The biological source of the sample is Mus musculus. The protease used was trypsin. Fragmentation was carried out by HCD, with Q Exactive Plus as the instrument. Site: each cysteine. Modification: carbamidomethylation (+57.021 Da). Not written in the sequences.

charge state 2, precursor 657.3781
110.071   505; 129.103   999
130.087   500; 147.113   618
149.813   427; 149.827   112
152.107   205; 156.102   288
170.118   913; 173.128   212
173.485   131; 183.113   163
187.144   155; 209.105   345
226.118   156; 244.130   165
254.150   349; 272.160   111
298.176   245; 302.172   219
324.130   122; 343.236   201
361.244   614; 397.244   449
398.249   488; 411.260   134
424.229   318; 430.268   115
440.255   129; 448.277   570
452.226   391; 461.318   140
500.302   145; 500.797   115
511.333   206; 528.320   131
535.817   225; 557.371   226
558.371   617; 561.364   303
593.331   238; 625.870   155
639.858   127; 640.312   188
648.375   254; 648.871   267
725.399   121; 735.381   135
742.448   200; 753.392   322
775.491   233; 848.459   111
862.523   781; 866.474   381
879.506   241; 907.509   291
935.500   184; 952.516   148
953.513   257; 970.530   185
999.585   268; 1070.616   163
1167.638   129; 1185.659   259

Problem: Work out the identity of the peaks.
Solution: 147.11 [y1 +K], 361.24 [y2 +K(hib)], 448.28 [y3 +S], 561.36 [y4 +L], 775.49 [y6 +TL], 862.52 [y7 +S], 999.59 [y8 +H], 500.30 [y8++], 1070.62 [y9 +A], 535.82 [y9++], 1185.66 [y10 +D], 593.33 [y10++], 244.13 [b2 +KD], 452.23 [b4 +AH], 640.31 [b6 +ST], 753.39 [b7 +L], 866.47 [b8 +L], 953.51 [b9 +S], 1167.64 [b10 +K(hib)], 129.10 [y1-H2O], 130.09 [y1-NH3], 343.24 [y2-H2O], 430.27 [y3-H2O], 226.12 [b2-H2O], 735.38 [b7-H2O], 848.46 [b8-H2O], 935.50 [b9-H2O], 424.23 [a4], 725.40 [a7], 648.38 [parent-H2O++], 648.87 [parent-NH3++], 209.11 [int AH], 302.17 [int SK(hib)], 324.13 [int DAH], 110.07 [Imm-H]

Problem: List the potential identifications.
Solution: KDAHSTLLSK(hib)K
Estimated confidence: good

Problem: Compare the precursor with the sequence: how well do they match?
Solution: Calculation gives m/z 657.3748, hence an error of +5.0 ppm.

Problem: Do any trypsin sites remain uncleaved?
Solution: 1 missed, following K1.